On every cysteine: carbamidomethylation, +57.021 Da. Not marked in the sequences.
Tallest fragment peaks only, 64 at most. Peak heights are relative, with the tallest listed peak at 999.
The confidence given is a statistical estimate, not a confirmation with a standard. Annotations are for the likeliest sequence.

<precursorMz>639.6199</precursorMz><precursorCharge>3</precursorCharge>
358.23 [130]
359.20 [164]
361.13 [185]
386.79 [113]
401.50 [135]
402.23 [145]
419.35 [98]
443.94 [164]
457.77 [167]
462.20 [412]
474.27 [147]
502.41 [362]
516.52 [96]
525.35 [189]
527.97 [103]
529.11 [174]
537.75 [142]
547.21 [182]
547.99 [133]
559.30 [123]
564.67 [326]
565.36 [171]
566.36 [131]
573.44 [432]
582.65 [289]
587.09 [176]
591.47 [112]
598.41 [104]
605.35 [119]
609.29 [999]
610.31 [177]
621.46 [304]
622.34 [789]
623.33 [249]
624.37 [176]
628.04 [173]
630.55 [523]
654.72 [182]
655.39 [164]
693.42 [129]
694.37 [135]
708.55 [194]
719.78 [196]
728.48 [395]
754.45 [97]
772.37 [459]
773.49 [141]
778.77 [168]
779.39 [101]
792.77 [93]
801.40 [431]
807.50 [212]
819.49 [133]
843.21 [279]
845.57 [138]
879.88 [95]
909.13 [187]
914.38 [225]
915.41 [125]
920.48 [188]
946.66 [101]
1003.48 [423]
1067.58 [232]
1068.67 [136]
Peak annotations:
- y3, 361.13
- y6 2+, 386.79
- b8 2+, 457.77
- y4, 462.20
- y8 2+, 502.41
- b9 2+, 537.75
- b10 2+, 573.44
- y5, 609.29
- y5 isotope, 610.31
- b11 2+, 654.72
- b12 2+, 728.48
- y6, 772.37
- y6 isotope, 773.49
- b13 2+, 778.77
- b7, 801.40
- b8, 914.38
- b8 isotope, 915.41
- y8, 1003.48
What it could be:
- NKADENEICAYFTADR - 99%
PTMs: only the fixed ones; Molecular formula: C80H121N23O30S; Error: +0.4 ppm; Cleavages seen: 7 of 15; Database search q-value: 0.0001; Neutral mass: 1915.838 Da

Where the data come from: Material from Bacillus subtilis subsp. subtilis str. 168 was analysed. Experimental condition: strain: 168 trp+; material: cells; extract: trypsin digest; method: LTQ Orbitrap Elite, CID. Enzymatic digestion was performed using trypsin. Dissociation method: CID. MS2 resolution: low (0.5 m/z tolerance).